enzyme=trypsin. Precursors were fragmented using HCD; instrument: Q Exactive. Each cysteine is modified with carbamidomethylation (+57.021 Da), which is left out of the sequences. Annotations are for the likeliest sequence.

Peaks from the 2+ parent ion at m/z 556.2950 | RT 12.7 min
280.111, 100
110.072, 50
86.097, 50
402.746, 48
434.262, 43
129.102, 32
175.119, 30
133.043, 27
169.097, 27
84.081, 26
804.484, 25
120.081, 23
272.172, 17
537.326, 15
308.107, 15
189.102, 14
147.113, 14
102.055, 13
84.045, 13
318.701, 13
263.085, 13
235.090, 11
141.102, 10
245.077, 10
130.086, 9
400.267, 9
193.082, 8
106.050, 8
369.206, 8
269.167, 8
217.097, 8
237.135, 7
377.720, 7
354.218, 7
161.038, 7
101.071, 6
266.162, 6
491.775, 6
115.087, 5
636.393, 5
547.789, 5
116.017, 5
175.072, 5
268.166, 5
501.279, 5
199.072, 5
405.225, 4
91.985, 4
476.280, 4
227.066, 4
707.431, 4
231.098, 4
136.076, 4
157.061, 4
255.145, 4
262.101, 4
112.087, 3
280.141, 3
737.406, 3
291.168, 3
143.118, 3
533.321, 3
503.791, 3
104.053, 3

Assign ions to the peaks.
imm. K-NH3 (84.081), imm. H (110.072), imm. R-NH3 (112.087), imm. F (120.081), a1 (133.043), int(PA-CO) (141.102), int(PA) (169.097), y1 (175.119), int(VH) (237.135), y2-NH3 (255.145), int(HK) (266.162), int(PAV) (268.166), y4²⁺ (269.167), y2 (272.172), a2 (280.111), b2 (308.107), y5²⁺ (318.701), y6²⁺ (354.218), y3 (400.267), y7²⁺ (402.746), int(PAVH) (405.225), y8²⁺ (476.280), int(PAVHK) (533.321), y4 (537.326), y5 (636.393), y6 (707.431), y7 (804.484)

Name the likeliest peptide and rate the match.
CFPAVHKPR (99%)

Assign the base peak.
m/z 280.111 = a2; the first 2 residues (CF), charge 1+, minus CO.